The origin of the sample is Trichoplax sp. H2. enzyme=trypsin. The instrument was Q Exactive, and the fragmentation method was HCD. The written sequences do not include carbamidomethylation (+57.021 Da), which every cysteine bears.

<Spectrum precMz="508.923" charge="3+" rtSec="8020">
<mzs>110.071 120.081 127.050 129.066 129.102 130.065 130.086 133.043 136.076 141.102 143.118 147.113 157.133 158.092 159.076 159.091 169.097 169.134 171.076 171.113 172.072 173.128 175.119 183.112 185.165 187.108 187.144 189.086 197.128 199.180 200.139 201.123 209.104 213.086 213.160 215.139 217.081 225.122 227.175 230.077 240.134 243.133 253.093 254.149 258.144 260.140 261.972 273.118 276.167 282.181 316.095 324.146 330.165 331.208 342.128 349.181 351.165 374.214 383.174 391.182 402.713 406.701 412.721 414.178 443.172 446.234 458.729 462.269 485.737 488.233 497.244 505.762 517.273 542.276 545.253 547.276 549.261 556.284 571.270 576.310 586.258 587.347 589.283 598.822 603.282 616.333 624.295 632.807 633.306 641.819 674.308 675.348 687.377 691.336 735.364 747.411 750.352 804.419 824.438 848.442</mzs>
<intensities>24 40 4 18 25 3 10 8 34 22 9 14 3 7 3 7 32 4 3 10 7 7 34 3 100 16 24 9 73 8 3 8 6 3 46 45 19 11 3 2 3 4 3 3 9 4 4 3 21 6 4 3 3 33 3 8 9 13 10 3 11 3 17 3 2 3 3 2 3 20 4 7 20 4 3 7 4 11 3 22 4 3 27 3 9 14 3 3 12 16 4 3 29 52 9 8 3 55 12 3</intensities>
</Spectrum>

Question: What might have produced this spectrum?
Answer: EIGNTWHAVAN(+0.98)GVR (prob. 99%)

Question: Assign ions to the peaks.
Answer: 175.119 y1 | 331.208 y3 | 446.234 y4 | 517.273 y5 | 616.333 y6 | 687.377 y7 | 824.438 y8 | 412.721 y8²⁺ | 505.762 y9²⁺ | 556.284 y10²⁺ | 641.819 y12²⁺ | 243.133 b2 | 158.092 y1-NH3 | 547.276 y10-H2O²⁺ | 632.807 y12-H2O²⁺ | 633.306 y12-NH3²⁺ | 225.122 b2-H2O | 215.139 a2 | 273.118 int. GNT | 110.071 immonium H | 159.091 immonium W

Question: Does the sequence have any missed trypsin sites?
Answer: None.

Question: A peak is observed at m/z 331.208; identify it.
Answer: The m/z 331.208 peak is y3, meaning the last 3 residues (GVR), charge 1+.